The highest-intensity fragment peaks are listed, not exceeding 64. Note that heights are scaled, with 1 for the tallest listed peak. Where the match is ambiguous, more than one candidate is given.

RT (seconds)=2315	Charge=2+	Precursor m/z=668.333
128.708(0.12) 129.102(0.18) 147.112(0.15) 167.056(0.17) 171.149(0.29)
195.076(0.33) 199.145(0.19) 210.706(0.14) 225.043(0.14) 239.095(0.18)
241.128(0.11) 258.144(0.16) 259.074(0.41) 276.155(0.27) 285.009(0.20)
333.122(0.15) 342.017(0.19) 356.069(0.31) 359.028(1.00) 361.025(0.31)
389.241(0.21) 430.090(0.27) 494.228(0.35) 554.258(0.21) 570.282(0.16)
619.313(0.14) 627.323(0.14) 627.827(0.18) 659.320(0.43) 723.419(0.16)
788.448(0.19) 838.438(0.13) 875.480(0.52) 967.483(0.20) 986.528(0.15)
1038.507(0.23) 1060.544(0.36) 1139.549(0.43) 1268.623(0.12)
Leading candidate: QM(+15.99)GQSSVNVIEK
Match confidence: 0.99
Modifications: oxidation on M2
Theoretical neutral mass: 1334.6500 Da
Intensity explained: 28%
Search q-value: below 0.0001
Order not shown by the fragments: Q1-G3, S6-V9
Ions assigned:
147.112	y1
276.155	y2
389.241	y3
788.448	y7
875.480	y8
333.122	b3
129.102	y1-H2O
258.144	y2-H2O
259.074	b2-NH3
659.320	precursor-H2O^2

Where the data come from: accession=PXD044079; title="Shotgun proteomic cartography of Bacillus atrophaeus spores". Organism: Bacillus atrophaeus ATCC 9372. Conditions of this sample: strain: ATCC 9372; material: spores; extract: SDS-PAGE single band, trypsin digest. Enzyme: trypsin. Instrument | Q Exactive HF.